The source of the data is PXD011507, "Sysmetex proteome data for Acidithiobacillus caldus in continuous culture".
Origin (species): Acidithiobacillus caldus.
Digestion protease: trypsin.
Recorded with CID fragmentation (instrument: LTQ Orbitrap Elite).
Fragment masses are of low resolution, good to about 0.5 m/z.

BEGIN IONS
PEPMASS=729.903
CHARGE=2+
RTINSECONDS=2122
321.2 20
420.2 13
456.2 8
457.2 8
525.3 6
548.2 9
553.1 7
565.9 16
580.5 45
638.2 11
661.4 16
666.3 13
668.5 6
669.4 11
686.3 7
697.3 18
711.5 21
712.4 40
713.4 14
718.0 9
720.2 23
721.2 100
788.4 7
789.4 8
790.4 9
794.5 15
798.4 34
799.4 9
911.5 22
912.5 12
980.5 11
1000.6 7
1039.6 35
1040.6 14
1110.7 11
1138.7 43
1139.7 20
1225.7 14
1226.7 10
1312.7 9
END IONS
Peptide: AIDRVNELQVSSK
Confidence in the match: 0.99
Modifications: none
Chemical formula: C61H107N19O22
Matched intensity: 67%
Bond coverage: 10 of 12
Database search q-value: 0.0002
Observed mass: 1457.791 Da
Order not fixed by the main ion series: A1-I2, V5-N6
What each peak is:
| m/z | ion |
|---|---|
| 321.2 | y3 |
| 420.2 | y4 |
| 456.2 | b4 |
| 548.2 | y5 |
| 580.5 | y10++ |
| 638.2 | y11++ |
| 661.4 | y6 |
| 669.4 | b6 |
| 721.2 | p-H2O++ |
| 790.4 | y7 |
| 798.4 | b7 |
| 799.4 | b7 13C |
| 911.5 | b8 |
| 912.5 | b8 13C |
| 1039.6 | b9 |
| 1040.6 | b9 13C |
| 1110.7 | a10 |
| 1138.7 | b10 |
| 1139.7 | b10 13C |
| 1225.7 | b11 |
| 1226.7 | b11 13C |
| 1312.7 | b12 |